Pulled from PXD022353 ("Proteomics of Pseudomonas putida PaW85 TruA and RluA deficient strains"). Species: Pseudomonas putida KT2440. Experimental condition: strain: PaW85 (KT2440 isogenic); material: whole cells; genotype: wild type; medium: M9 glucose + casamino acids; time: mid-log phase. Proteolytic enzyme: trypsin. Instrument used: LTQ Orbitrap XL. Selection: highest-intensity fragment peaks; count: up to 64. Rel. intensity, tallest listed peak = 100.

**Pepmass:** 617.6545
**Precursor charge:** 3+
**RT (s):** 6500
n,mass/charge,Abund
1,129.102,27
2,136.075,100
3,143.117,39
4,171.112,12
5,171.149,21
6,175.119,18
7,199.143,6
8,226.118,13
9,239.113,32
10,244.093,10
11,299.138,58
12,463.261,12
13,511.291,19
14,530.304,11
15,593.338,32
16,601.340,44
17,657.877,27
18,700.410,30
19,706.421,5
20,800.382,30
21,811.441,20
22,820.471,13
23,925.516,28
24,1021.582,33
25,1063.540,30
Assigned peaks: 601.340 -> y6, 700.410 -> y7, 925.516 -> y9, 171.149 -> a2, 811.441 -> y8-NH3, 175.119 -> y1, 463.261 -> y9^2, 530.304 -> y5, 199.143 -> b2
Candidate: VVAAMQDPNPQVAGQGLR
Confidence: probable
Chemical formula: C78H131N25O25S
Calculated monoisotopic mass: 1849.9469 Da
Error: -2.8 ppm
Backbone bonds with an ion: 6 of 17
Order taken from the database: A3-N9, P10-Q11, G14-L17